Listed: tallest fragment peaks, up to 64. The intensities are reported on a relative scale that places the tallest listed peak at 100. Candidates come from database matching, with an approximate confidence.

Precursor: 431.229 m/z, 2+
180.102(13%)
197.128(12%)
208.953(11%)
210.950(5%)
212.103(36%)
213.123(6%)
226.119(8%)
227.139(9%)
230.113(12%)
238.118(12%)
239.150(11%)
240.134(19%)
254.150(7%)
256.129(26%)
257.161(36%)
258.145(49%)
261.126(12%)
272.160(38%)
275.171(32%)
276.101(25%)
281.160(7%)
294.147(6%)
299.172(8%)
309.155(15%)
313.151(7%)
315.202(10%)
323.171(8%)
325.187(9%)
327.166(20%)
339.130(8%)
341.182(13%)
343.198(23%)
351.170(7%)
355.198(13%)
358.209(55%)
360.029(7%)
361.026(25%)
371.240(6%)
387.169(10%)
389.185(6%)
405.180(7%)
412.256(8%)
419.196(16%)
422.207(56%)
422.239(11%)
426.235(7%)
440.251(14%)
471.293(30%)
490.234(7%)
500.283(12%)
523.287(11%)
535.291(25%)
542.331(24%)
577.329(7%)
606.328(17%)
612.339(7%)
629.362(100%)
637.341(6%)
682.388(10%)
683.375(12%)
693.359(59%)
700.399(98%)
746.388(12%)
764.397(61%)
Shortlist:
1) PASALM[Oxidation]QK	confident
Mods: oxidation on M6; Calculated mass: 860.4426 Da; Explained intensity: 73%; Cleavages seen: 6 of 7; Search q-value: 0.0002; Species: Chlorobaculum tepidum; Measured neutral mass: 860.443 Da; Peptide ends: one end was not made by the enzyme; Residues the ladder does not order: Q7-K8
Identified fragments: 629.36 -> y(6)-CH4SO; 700.40 -> y(7)-CH4SO; 764.40 -> y(7); 693.36 -> y(6); 422.21 -> y(3); 358.21 -> y(3)-CH4SO; 258.15 -> y(2)-NH3; 272.16 -> internal-SAL; 212.10 -> internal-ASA-H2O; 257.16 -> y(2)-H2O; 275.17 -> y(2); 471.29 -> y(4)-CH4SO; 256.13 -> b(3); 535.29 -> y(4); 542.33 -> y(5)-CH4SO; 343.20 -> internal-ASAL; 327.17 -> b(4); 606.33 -> y(5); 419.20 -> internal-SALM[Oxidation]; 309.16 -> b(4)-H2O; 440.25 -> b(5); 238.12 -> b(3)-H2O; 746.39 -> y(7)-H2O; 230.11 -> internal-ASA; 422.24 -> b(5)-H2O; 523.29 -> b(6)-CH4SO; 412.26 -> a(5); 299.17 -> a(4); 405.18 -> y(3)-NH3; 254.15 -> internal-SAL-H2O; 389.19 -> internal-LM[Oxidation]Q

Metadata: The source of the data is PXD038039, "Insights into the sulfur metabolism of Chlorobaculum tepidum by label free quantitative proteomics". Source species: Chlorobaculum tepidum TLS. For digestion, trypsin was used. Fragment ions were generated by HCD.